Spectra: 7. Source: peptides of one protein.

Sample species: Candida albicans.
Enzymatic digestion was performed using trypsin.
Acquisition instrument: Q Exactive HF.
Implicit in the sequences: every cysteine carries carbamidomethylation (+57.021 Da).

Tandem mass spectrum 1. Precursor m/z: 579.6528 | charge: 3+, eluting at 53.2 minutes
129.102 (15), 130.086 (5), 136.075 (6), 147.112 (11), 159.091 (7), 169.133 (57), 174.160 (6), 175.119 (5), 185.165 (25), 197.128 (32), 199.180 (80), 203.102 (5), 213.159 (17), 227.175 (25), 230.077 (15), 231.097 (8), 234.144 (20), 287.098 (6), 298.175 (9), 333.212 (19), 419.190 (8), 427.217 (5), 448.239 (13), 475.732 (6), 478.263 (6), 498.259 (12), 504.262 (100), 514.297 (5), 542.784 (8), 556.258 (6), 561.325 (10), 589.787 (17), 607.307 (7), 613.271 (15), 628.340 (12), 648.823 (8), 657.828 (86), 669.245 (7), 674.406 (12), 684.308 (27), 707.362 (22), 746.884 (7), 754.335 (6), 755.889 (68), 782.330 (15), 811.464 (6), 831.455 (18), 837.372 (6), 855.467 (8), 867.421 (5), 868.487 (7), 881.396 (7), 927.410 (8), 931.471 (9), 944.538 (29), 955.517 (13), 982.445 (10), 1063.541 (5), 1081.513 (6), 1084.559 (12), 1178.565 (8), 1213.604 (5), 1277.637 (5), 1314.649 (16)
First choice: LIPVTEESGHLIDVSK
Confidence in the match: confident, 99%
Competing matches: -
Ion assignments: 504.262: y14 3+; 657.828: y12 2+; 199.180: a2; 755.889: y14 2+; 169.133: int. PV-CO; 197.128: int. PV; 227.175: b2; 707.362: y13 2+; 234.144: y2; 333.212: y3; 1314.649: y12; 129.102: y1-H2O; 448.239: y4; 955.517: y9; 674.406: y6; 1084.559: y10; 147.112: y1; 561.325: y5; 298.175: int. PVT; 231.097: int. TE; 648.823: y12-H2O 2+; 542.784: y10 2+; 607.307: y11 2+; 746.884: y14-H2O 2+; 868.487: y8; 478.263: y9 2+; 811.464: y7; 556.258: int. PVTEE; 1213.604: y11; 130.086: y1-NH3; 1063.541: b10; 203.102: int. TE-CO; 427.217: int. PVTE

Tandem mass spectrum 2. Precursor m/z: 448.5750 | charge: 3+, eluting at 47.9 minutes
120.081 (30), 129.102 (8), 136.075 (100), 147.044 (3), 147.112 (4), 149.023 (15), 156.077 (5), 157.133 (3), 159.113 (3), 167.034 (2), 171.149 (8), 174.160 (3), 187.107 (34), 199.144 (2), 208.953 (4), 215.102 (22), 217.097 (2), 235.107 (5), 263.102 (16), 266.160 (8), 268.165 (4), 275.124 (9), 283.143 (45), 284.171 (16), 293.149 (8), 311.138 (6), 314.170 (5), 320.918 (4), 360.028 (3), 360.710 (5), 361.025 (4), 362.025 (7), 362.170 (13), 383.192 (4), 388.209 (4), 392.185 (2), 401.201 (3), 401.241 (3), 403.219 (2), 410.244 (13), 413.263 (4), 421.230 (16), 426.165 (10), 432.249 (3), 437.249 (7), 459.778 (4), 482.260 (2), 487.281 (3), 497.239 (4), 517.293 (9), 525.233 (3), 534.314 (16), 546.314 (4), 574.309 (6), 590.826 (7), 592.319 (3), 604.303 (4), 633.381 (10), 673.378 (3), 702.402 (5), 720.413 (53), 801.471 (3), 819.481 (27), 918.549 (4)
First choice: YFDVVSVIHHK
Confidence in the match: confident, 99%
Competing matches: -
Ion assignments: 136.075: Y immonium; 720.413: y6; 283.143: a2; 187.107: int. VS; 120.081: F immonium; 819.481: y7; 215.102: int. DV; 284.171: y2; 263.102: int. FD; 534.314: y4; 421.230: y3; 362.170: int. FDV; 410.244: y7 2+; 633.381: y5; 426.165: b3; 517.293: y9 2+; 275.124: int. HH; 171.149: int. VV-CO; 129.102: y1-H2O; 266.160: y2-H2O; 437.249: int. SVIH; 590.826: y10 2+; 311.138: b2; 702.402: y6-H2O; 314.170: int. DVV; 360.710: y6 2+; 235.107: int. FD-CO; 459.778: y8 2+; 147.112: y1; 497.239: a4; 918.549: y8; 388.209: int. IHH; 801.471: y7-H2O; 159.113: int. VS-CO; 525.233: b4; 401.241: y7-H2O 2+; 401.201: int. DVVS; 199.144: int. VV; 403.219: y3-H2O

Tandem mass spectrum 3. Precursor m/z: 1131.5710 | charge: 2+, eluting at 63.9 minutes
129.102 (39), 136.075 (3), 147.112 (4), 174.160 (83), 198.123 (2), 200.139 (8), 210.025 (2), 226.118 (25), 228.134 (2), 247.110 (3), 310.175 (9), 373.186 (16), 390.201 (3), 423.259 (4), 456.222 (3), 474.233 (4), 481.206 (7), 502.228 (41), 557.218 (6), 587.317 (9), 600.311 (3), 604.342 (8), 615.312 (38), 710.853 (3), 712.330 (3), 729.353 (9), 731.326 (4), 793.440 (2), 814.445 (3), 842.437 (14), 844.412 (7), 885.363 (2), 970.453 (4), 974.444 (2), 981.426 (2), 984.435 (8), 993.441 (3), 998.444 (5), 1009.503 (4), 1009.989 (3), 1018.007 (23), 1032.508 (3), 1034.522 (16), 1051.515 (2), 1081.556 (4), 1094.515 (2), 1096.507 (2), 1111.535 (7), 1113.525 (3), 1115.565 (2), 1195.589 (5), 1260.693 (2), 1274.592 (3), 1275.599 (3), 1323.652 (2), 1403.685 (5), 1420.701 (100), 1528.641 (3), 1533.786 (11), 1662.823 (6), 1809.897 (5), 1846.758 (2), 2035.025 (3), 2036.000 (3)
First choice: NIPQFEIPQNSSNEQLIYK
Confidence in the match: confident, 99%
Competing matches: -
Ion assignments: 1420.701: y12; 502.228: int. PQFE; 129.102: y1-H2O; 615.312: int. PQFEI; 1018.007: y17 2+; 373.186: int. PQF; 842.437: b7; 1533.786: y13; 729.353: b6; 310.175: y2; 200.139: a2; 1662.823: y14; 1403.685: y12-NH3; 1195.589: y10; 1809.897: y15; 1081.556: y9; 423.259: y3; 147.112: y1; 1009.503: y17-NH3 2+; 814.445: a7; 136.075: Y immonium; 600.311: b5; 710.853: y12 2+; 712.330: b6-NH3; 390.201: int. FEI; 228.134: b2; 1323.652: y11; 793.440: y6

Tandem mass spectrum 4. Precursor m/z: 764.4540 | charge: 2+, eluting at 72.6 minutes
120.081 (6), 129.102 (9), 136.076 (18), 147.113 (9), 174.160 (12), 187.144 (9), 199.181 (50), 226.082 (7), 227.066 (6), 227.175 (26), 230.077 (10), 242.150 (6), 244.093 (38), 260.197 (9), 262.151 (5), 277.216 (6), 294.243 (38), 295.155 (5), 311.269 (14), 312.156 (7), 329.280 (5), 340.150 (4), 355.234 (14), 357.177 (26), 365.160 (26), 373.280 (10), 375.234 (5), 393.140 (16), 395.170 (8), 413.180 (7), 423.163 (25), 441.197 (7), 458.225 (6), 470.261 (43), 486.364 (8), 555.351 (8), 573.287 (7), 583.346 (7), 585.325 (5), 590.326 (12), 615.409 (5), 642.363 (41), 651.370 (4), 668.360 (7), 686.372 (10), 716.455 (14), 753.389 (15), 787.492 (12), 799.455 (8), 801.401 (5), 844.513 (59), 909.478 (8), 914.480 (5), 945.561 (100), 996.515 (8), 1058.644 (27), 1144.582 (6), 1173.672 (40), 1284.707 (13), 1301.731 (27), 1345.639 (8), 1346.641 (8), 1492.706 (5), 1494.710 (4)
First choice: LIQDITGATELLIK
Confidence in the match: confident, 99%
Competing matches: -
Ion assignments: 945.561: y9; 844.513: y8; 199.181: a2; 470.261: b4; 642.363: y12-H2O 2+; 1173.672: y11; 244.093: int. QD; 1301.731: y12; 1058.644: y10; 357.177: int. IQD; 227.175: b2; 716.455: y6; 355.234: b3; 1284.707: y12-NH3; 787.492: y7; 373.280: y3; 129.102: y1-H2O; 260.197: y2; 147.113: y1; 486.364: y4; 555.351: a5; 583.346: b5; 242.150: int. IQ; 458.225: int. QDIT; 615.409: y5; 651.370: y12 2+

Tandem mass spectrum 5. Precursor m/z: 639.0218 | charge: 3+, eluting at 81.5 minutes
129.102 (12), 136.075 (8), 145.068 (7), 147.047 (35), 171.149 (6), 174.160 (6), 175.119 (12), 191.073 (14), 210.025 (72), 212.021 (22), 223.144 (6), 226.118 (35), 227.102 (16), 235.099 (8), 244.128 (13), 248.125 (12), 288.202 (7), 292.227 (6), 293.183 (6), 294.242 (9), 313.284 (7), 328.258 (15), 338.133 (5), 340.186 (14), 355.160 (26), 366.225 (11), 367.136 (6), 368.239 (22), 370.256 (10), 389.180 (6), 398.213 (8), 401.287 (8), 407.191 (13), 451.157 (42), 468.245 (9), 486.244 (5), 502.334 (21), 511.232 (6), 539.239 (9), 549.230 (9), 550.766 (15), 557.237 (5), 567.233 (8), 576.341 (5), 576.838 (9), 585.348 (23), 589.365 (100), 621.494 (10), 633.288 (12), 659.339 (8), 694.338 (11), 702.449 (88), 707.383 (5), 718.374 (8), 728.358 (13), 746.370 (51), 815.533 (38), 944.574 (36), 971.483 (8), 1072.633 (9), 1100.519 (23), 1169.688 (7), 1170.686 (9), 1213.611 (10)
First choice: DKYPELPQELLSTLLR
Confidence in the match: confident, 99%
Competing matches: -
Ion assignments: 589.365: y5; 702.449: y6; 746.370: b6; 815.533: y7; 944.574: y8; 226.118: b2-H2O; 355.160: int. PQE; 1100.519: b9; 585.348: y10 2+; 502.334: y4; 227.102: b2-NH3; 550.766: b9 2+; 340.186: int. PEL; 407.191: b3; 244.128: b2; 728.358: b6-H2O; 175.119: y1; 633.288: b5; 694.338: int. PELPQE; 1213.611: b10; 468.245: int. ELPQ; 576.838: y10-NH3 2+; 1072.633: y9; 1170.686: y10 isotope; 401.287: y3; 718.374: a6; 136.075: Y immonium; 971.483: b8; 1169.688: y10; 288.202: y2; 389.180: b3-H2O; 486.244: b8 2+; 576.341: y10-H2O 2+

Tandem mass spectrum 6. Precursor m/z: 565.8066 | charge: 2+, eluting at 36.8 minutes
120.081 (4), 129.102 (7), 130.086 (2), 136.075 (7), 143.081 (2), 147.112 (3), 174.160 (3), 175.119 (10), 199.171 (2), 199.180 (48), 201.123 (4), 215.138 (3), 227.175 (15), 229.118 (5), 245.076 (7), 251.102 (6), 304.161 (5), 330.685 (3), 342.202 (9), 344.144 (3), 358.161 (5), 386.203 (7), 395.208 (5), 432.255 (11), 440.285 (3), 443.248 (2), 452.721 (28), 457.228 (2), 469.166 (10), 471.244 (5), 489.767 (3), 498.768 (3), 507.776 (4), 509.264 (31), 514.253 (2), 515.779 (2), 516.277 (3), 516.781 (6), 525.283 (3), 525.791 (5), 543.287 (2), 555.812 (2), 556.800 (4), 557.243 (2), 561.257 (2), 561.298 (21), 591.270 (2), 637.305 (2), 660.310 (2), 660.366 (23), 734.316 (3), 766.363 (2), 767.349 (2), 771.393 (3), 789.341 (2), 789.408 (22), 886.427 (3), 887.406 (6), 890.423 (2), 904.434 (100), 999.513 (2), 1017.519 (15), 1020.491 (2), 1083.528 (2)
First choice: LLDEVEKER
Confidence in the match: confident, 99%
Competing matches: -
Ion assignments: 904.434: y7; 199.180: a2; 509.264: y8 2+; 452.721: y7 2+; 660.366: y5; 789.408: y6; 561.298: y4; 1017.519: y8; 227.175: b2; 432.255: y3; 175.119: y1; 342.202: b3; 245.076: int. DE; 386.203: y6-H2O 2+; 887.406: y7-NH3; 229.118: int. LD; 358.161: int. LDE; 395.208: y6 2+; 304.161: y2; 471.244: b4; 556.800: prec-H2O 2+; 201.123: int. LD-CO; 886.427: y7-H2O; 344.144: int. DEV; 771.393: y6-H2O; 330.685: y5 2+; 457.228: int. LDEV; 543.287: y4-H2O; 443.248: a4; 999.513: y8-H2O

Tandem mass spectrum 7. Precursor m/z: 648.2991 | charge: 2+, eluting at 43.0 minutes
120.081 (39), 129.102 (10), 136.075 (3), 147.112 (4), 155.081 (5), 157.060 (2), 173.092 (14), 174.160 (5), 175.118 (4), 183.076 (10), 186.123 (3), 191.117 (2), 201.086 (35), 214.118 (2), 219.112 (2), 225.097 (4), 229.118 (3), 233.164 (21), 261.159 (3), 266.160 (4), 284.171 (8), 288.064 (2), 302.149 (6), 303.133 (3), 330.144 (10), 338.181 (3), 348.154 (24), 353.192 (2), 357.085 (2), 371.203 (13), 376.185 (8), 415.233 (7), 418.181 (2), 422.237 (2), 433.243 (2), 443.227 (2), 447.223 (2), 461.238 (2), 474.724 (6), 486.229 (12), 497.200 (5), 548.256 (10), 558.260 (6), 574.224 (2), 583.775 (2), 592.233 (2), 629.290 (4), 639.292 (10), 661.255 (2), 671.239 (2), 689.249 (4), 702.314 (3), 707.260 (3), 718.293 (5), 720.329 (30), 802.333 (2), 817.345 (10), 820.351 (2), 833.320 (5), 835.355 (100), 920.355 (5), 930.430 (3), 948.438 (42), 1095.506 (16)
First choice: EAFIDAYDSHK
Confidence in the match: confident, 99%
Competing matches: -
Ion assignments: 835.355: y7; 948.438: y8; 120.081: F immonium; 201.086: b2; 720.329: y6; 348.154: b3; 233.164: int. FI-CO; 1095.506: y9; 173.092: a2; 371.203: y3; 486.229: y4; 129.102: y1-H2O; 548.256: y9 2+; 817.345: y7-H2O; 330.144: b3-H2O; 639.292: prec-H2O 2+; 183.076: b2-H2O; 284.171: y2; 376.185: int. FID; 474.724: y8 2+; 266.160: y2-H2O; 225.097: int. SH; 629.290: b6-H2O; 147.112: y1; 930.430: y8-H2O; 702.314: y6-H2O; 261.159: int. FI; 229.118: int. ID; 136.075: Y immonium; 443.227: b4-H2O; 219.112: int. AF; 433.243: a4; 418.181: y7 2+; 353.192: y3-H2O; 583.775: y10 2+; 191.117: int. AF-CO; 461.238: b4; 447.223: int. AFID

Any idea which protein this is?
Glutamate decarboxylase (GAD1, A0A1D8PF79).

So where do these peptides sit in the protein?
EAFIDAYDSHK (28-38), NIPQFEIPQNSSNEQLIYK (39-57), LIPVTEESGHLIDVSK (200-215), LLDEVEKER (248-256), YFDVVSVIHHK (384-394), DKYPELPQELLSTLLR (441-456), LIQDITGATELLIK (493-506).

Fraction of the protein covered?
Of 568 residues, they cover 96 (17%).